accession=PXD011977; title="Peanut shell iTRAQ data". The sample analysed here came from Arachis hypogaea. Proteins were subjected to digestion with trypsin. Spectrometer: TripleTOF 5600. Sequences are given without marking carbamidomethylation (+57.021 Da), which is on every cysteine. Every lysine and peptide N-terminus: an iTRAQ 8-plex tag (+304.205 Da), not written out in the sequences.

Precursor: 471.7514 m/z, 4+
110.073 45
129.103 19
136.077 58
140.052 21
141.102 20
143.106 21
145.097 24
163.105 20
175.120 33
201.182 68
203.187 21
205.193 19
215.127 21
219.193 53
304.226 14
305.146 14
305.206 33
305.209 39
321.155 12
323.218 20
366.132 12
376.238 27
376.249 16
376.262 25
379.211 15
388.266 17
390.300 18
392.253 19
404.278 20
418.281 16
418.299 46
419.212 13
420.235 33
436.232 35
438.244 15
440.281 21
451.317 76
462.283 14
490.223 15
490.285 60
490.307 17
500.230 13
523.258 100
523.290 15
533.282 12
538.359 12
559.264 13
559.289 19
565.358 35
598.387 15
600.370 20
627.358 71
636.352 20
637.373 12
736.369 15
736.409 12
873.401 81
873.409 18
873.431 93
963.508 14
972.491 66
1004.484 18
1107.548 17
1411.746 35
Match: ANHMDVYLISGGFR
Match probability: 99%
Elemental formula: C77[13C]7H130N23[15N]O23S; Error: +5.2 ppm; Share of listed intensity explained: 31%; Precursor neutral mass: 1882.976 Da; Order not shown by the fragments: M4-D5, Y7-L8, G12-F13
Ions assigned:
110.073 45 Imm-H
129.103 19 ?
136.077 58 Imm-Y
140.052 21 ?
141.102 20 ?
143.106 21 ?
145.097 24 ?
163.105 20 ?
175.120 33 y1
201.182 68 ?
203.187 21 ?
205.193 19 ?
215.127 21 ?
219.193 53 ?
304.226 14 ?
305.146 14 ?
305.206 33 ?
305.209 39 ?
321.155 12 ?
323.218 20 ?
366.132 12 ?
376.238 27 ?
376.249 16 b1
376.262 25 ?
379.211 15 y3
388.266 17 ?
390.300 18 ?
392.253 19 ?
404.278 20 ?
418.281 16 ?
418.299 46 ?
419.212 13 y4-NH3
420.235 33 ?
436.232 35 y4
438.244 15 ?
440.281 21 ?
451.317 76 ?
462.283 14 ?
490.223 15 ?
490.285 60 b2
490.307 17 ?
500.230 13 ?
523.258 100 y5
523.290 15 ?
533.282 12 ?
538.359 12 ?
559.264 13 b7-H2O 2+
559.289 19 ?
565.358 35 ?
598.387 15 ?
600.370 20 ?
627.358 71 b3
636.352 20 y6
637.373 12 ?
736.369 15 ?
736.409 12 ?
873.401 81 ?
873.409 18 b5
873.431 93 ?
963.508 14 ?
972.491 66 b6
1004.484 18 ?
1107.548 17 ?
1411.746 35 ?